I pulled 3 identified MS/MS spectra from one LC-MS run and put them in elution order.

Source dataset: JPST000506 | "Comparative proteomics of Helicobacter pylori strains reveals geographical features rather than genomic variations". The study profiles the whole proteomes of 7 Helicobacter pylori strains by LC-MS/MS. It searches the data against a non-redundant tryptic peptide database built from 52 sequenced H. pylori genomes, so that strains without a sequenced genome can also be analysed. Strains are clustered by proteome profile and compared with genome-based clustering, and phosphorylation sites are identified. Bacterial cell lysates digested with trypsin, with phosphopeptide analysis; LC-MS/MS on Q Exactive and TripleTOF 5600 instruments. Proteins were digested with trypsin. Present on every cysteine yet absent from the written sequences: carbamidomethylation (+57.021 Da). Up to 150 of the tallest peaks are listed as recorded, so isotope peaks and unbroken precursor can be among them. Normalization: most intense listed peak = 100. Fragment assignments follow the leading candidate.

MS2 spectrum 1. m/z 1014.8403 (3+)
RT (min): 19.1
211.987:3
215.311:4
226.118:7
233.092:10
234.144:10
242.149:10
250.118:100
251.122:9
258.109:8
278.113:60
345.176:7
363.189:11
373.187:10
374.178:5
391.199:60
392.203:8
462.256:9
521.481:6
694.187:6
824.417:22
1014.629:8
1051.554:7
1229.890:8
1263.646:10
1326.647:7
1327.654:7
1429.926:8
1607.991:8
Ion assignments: y2 = 234.144 | y3 = 363.189 | y4 = 462.256 | y7 = 824.417 | y9 = 1051.554 | y24²⁺ = 1326.647 | b2 = 278.113 | b3 = 391.199 | y3-H2O = 345.176 | b3-H2O = 373.187 | a2 = 250.118 | internal-LQ = 242.149 | internal-QE = 258.109 | a2 iso1 = 251.122 | b3 iso1 = 392.203
Top hit: NYLQENLSTIRPSTESSANLSQFVESK - 90%
Species: Helicobacter pylori

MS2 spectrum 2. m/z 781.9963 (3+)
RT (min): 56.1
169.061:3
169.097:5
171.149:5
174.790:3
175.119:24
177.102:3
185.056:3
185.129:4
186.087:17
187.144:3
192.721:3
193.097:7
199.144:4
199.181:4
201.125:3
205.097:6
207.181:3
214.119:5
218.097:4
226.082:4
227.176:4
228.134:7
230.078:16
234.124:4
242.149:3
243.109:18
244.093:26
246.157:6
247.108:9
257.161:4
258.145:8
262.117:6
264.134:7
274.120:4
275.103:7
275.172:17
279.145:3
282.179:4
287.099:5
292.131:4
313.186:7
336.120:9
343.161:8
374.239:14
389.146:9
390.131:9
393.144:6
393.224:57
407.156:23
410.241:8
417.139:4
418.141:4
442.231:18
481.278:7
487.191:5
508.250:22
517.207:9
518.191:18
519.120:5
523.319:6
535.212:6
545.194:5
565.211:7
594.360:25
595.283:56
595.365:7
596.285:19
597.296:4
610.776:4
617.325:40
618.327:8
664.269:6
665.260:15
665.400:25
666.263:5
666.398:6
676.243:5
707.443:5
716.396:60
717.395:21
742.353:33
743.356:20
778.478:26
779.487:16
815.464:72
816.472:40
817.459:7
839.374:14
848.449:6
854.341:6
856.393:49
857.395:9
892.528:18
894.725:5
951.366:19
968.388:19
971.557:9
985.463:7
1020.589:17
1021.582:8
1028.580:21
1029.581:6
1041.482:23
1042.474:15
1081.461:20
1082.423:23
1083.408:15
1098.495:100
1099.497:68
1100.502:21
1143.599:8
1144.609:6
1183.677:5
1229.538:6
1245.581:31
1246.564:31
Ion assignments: y1 = 175.119 | y2 = 246.157 | y3 = 393.224 | y4 = 508.250 | y5 = 595.283 | y6 = 742.353 | y7 = 856.393 | y9 = 1041.482 | y10 = 1098.495 | y11 = 1245.581 | b2 = 292.131 | b3 = 407.156 | b4 = 535.212 | b7 = 854.341 | b8 = 968.388 | y7-NH3 = 839.374 | y10-NH3 = 1081.461 | b2-H2O = 274.120 | b2-NH3 = 275.103 | b3-H2O = 389.146 | b3-NH3 = 390.131 | b4-H2O = 517.207 | b4-NH3 = 518.191 | b5-H2O = 664.269 | b5-NH3 = 665.260 | b8-NH3 = 951.366 | a2 = 264.134 | internal-FG-CO = 177.102 | internal-GQ = 186.087 | internal-FG = 205.097 | internal-DN = 230.078 | internal-NF-CO = 234.124 | internal-QN = 243.109 | internal-DQ = 244.093 | internal-NF = 262.117 | internal-GDN = 287.099 | internal-GDNM = 418.141 | y5 iso1 = 596.285 | y5 iso2 = 597.296 | b5-NH3 iso1 = 666.263 | y6 iso1 = 743.356 | y7 iso1 = 857.395 | y9 iso1 = 1042.474 | y10 iso1 = 1099.497 | y10 iso2 = 1100.502 | y11 iso1 = 1246.564
Top hit: QYDQFGDNMFGGQNFSDFAR - 99%

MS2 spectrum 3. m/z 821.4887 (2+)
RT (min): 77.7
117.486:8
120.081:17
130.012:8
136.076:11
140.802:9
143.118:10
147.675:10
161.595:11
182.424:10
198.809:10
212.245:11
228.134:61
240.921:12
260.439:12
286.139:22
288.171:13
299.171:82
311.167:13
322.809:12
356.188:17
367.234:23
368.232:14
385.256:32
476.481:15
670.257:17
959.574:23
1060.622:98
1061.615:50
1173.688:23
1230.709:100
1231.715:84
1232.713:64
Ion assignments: y3 = 385.256 | y8 = 959.574 | y9 = 1060.622 | y10 = 1173.688 | y11 = 1230.709 | b3 = 228.134 | b4 = 299.171 | y3-NH3 = 368.232 | imm Y = 136.076 | y9 iso1 = 1061.615 | y11 iso1 = 1231.715 | y11 iso2 = 1232.713
Top hit: GGIALGITYQLGLPLR - 90%
Species: Helicobacter pylori